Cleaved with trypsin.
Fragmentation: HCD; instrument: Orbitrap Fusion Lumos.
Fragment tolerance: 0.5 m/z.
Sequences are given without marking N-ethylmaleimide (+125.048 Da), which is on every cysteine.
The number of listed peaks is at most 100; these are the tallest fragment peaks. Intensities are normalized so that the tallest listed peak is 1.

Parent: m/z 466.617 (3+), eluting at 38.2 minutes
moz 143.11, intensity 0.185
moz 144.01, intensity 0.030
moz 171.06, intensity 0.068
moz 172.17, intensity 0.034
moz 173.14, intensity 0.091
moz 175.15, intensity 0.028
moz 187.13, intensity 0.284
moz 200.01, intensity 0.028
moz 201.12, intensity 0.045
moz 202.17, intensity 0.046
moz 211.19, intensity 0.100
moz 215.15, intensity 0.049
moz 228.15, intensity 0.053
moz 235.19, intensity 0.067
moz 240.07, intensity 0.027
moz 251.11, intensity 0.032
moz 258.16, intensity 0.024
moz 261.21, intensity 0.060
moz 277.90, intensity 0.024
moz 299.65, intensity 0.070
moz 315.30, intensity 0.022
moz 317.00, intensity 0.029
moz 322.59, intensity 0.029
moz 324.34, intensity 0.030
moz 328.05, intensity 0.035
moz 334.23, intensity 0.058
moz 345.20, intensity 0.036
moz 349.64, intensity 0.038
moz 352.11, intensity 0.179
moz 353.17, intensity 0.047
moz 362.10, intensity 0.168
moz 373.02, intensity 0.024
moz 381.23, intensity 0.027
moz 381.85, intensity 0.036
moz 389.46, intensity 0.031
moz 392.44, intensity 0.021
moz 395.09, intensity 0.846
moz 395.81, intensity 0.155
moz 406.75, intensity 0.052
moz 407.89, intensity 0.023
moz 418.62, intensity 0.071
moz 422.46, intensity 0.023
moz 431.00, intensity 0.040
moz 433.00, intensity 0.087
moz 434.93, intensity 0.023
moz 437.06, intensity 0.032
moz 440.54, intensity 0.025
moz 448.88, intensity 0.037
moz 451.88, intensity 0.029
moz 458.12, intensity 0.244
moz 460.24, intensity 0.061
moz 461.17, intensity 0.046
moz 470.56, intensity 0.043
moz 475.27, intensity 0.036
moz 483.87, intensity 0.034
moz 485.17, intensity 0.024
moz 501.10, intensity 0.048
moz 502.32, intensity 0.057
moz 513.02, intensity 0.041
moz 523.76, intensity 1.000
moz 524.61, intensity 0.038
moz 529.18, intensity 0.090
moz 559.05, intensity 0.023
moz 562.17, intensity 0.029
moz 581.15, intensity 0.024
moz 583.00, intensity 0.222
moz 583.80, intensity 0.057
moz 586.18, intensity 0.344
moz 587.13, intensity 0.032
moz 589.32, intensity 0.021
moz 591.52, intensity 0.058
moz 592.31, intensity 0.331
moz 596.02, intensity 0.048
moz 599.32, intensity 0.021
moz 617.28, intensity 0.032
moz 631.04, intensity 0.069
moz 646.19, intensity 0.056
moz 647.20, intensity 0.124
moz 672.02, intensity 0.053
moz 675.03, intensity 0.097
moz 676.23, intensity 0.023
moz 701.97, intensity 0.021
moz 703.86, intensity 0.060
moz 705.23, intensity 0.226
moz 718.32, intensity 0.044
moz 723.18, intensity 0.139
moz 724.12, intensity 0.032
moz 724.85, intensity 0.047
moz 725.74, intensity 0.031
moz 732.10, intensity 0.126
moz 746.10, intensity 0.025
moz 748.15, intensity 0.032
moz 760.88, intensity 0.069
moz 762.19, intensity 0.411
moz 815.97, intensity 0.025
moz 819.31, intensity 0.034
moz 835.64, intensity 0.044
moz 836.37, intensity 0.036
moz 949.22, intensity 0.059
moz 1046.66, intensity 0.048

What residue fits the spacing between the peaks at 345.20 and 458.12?
Gap 112.92: leucine or isoleucine (L/I), residue mass 113.08.

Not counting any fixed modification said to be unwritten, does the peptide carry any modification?
Nope.

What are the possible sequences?
TLHPLIHGALLGR
Reliability: 0.99

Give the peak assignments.
345.20	y3+
173.14	y3++
458.12	y4+
529.18	y5+
586.18	y6+
723.18	y7+
362.10	y7++
836.37	y8+
523.76	y10++
592.31	y11++
395.09	y11+++
433.00	y12+++
352.11	b3+
562.17	b5+
675.03	b6+
187.13	a2+
353.17	b3+ 13C
587.13	y6+ 13C
676.23	b6+ 13C
724.12	y7+ 13C

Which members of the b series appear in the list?
b3, b5 and b6.

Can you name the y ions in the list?
y3, y4, y5, y6, y7, y8, y10, y11 and y12.